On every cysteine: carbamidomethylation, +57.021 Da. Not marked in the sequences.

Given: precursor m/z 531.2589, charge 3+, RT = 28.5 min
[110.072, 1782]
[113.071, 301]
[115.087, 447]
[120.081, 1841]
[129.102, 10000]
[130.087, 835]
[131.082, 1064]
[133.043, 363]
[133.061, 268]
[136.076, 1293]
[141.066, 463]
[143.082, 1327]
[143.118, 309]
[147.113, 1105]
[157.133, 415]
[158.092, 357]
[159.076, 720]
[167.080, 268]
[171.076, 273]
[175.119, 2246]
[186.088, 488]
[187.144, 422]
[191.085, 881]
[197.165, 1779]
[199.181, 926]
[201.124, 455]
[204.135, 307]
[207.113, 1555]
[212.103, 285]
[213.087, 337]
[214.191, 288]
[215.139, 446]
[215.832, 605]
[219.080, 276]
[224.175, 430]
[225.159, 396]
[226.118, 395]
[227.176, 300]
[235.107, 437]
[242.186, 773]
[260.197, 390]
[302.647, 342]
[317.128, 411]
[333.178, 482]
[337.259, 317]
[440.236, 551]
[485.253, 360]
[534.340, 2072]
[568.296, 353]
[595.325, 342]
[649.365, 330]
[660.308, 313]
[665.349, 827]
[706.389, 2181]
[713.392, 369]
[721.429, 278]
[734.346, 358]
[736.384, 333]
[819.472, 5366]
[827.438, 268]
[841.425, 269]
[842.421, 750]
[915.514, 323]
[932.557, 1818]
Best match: ASANMAMGHYNLALK (fairly confident)
Modifications: none
Monoisotopic mass: 1590.7647 Da
Error: -6.1 ppm
Share of listed intensity explained: 34%
Bonds covered: 5 of 14
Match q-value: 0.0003
Protein match: protein-serine/threonine phosphatase (EmuJ_001102500, A0A068YJ16)
Residues: 83-97
Organism: Echinococcus multilocularis
Measured neutral mass: 1590.755 Da
Explained peaks: 110.072 immonium H, 129.102 y(1)-H2O, 130.087 y(1)-NH3, 131.082 a(2), 136.076 immonium Y, 141.066 b(2)-H2O, 147.113 y(1), 159.076 b(2), 212.103 b(3)-H2O, 242.186 y(2)-H2O, 260.197 y(2), 721.429 y(6), 915.514 y(8)

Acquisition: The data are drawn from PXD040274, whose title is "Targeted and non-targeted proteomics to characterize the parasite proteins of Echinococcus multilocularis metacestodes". Sample organism: Echinococcus multilocularis. Recorded for this sample: material: metacestode vesicle tissue; method: nanoLC C18, Q Exactive, data-dependent label-free. Proteins were proteolysed with trypsin. Precursor fragmentation: HCD.